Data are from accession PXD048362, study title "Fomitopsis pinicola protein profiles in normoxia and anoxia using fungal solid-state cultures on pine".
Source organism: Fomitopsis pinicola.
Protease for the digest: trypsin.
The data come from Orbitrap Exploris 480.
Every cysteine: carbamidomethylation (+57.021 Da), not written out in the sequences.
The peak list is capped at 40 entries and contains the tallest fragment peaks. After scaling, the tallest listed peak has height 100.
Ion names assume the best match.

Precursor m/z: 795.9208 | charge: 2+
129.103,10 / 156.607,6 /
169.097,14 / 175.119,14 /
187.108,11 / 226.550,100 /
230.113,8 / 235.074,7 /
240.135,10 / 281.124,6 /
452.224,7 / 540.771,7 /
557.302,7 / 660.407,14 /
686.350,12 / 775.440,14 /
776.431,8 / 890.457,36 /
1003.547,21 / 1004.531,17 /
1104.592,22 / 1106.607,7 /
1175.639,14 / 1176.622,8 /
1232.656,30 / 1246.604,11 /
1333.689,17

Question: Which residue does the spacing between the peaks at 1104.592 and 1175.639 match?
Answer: gap=71.047; residue=alanine (A); residue mass=71.037

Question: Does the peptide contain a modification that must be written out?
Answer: No modifications to list.

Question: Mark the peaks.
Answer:
b2-H2O	169.097
y1	175.119
b2	187.108
int ATG	230.113
b3-H2O	240.135
y6	660.407
y7	775.440
y8	890.457
y9	1003.547
y10	1104.592
y11	1175.639
y12	1232.656
y13	1333.689

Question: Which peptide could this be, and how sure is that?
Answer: VSATGATLDDTTGLLR, 99%

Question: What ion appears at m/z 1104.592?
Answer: m/z 1104.592 is labelled y10, which refers to the last 10 residues (TLDDTTGLLR), charge 1+.